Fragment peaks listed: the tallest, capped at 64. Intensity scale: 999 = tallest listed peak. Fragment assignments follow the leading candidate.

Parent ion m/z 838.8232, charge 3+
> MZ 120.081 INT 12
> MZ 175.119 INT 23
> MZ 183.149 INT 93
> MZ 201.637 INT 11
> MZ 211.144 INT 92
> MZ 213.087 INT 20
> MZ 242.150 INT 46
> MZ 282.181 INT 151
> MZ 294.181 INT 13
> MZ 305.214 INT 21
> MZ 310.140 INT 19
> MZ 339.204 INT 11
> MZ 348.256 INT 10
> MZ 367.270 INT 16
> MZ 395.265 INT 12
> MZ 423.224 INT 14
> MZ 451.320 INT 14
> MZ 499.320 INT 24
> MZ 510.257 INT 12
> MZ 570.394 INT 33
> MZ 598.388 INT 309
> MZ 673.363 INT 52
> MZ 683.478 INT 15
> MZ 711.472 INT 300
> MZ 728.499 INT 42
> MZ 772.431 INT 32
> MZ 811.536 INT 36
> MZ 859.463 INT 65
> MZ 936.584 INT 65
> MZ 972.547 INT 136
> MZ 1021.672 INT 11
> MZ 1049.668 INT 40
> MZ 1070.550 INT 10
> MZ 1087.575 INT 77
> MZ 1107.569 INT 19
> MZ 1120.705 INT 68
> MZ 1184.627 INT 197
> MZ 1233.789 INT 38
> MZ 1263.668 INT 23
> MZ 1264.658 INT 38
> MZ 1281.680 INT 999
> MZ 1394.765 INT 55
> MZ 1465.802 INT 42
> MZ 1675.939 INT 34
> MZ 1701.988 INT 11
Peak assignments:
  175.119 y1
  673.363 y6
  772.431 y7
  859.463 y8
  972.547 y9
  1087.575 y10
  1184.627 y11
  1281.680 y12
  1394.765 y13
  1465.802 y14
  1675.939 y16
  499.320 b2
  598.388 b3
  711.472 b4
  936.584 b6
  1049.668 b7
  1120.705 b8
  1233.789 b9
  1070.550 y10-NH3
  1263.668 y12-H2O
  1264.658 y12-NH3
  570.394 a3
  683.478 a4
  1021.672 a7
  183.149 internal PL-CO
  211.144 internal PL
  213.087 internal PD
  242.150 internal LQ
  282.181 internal PLA
  310.140 internal PPD
  339.204 internal LQP
  395.265 internal PLAL
  423.224 internal LPPD
  510.257 internal PPDLS
  305.214 whole tag
Call: [+304.2071]-PPVLQPLALPPDLSVGQALER (confidence 99%)
Monoisotopic mass: 2513.4542 Da; Precursor error: -2.6 ppm; Matched intensity: 95%; Bonds covered: 15 of 20; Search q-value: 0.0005; Species: Rattus norvegicus; Residues whose order the peaks leave open: P1-P2, G16-E20

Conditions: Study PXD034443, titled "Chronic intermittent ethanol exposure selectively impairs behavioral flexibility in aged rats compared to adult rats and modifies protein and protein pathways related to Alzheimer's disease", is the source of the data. Derived from Rattus norvegicus. The sample was digested using trypsin. These spectra were measured on Q Exactive HF.